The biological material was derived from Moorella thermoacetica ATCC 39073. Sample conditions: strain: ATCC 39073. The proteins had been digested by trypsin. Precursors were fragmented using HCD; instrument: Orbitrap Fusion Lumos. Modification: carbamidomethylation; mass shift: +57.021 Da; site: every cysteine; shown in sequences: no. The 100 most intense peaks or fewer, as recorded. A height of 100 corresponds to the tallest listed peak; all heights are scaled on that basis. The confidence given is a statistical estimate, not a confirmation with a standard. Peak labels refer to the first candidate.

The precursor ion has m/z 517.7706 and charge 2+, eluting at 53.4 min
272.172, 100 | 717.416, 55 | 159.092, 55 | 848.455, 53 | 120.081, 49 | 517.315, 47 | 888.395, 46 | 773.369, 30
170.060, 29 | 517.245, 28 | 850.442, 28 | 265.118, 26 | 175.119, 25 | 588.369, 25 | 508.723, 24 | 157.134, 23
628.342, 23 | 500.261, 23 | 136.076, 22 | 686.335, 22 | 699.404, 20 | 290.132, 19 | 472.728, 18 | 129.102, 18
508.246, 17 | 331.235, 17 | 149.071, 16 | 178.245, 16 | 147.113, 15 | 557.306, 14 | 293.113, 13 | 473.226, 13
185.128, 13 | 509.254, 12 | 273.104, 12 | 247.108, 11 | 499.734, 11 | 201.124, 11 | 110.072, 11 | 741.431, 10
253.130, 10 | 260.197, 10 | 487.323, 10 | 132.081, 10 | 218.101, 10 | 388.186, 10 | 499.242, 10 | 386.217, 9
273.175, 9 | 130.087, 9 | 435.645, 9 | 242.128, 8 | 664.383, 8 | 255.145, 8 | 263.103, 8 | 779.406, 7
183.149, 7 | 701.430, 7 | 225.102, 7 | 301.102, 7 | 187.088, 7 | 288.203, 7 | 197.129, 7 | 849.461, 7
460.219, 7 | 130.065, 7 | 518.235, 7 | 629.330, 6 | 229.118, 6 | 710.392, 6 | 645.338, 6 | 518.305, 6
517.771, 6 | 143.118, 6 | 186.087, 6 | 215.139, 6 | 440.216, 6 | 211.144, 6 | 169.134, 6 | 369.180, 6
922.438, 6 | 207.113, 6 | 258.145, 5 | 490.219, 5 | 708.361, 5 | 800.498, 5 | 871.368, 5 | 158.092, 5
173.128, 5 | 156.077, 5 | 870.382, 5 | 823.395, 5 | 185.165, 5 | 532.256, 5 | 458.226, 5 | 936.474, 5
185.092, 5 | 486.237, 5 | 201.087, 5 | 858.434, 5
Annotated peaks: 147.113 [y1] | 260.197 [y2] | 331.235 [y3] | 487.323 [y5] | 588.369 [y6] | 717.416 [y7] | 848.455 [y8] | 129.102 [y1-H2O] | 130.087 [y1-NH3] | 699.404 [y7-H2O] | 290.132 [a2] | 517.771 [prec 2+] | 258.145 [TGV internal] | 159.092 [imm W] | 849.461 [y8 iso1]
Top candidate: WMETGVALK, almost certain, 99%
Mass error: -0.0 ppm
Intensity explained: 23%
Bonds covered: 7 of 8